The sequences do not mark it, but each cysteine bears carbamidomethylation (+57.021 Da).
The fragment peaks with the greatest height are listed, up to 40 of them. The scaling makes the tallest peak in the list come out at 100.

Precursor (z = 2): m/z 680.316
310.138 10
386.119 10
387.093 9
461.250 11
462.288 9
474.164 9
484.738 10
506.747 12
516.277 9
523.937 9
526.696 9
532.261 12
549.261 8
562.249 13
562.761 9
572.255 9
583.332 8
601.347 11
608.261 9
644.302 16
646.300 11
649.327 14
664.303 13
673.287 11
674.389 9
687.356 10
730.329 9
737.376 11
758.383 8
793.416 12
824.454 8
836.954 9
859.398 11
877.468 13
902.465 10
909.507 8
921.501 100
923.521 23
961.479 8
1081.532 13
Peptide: DYCPTNFTTLK (prob. 90%)
Explained intensity: 30%; Backbone bonds with an ion: 4 of 10; From protein: SH3 domain-binding protein 4 (SH3BP4, Q9P0V3); Position in protein: 65-75; Organism: Homo sapiens; Measured neutral mass: 1358.617 Da
Ions assigned: {"y8": 921.501, "y9": 1081.532, "y9-H2O++": 532.261, "y8++": 461.250, "y4": 462.288, "y7": 824.454}

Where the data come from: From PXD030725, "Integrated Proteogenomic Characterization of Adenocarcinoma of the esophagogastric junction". The biological material was derived from Homo sapiens. Digest: trypsin. Mass spectrometer: autoflex.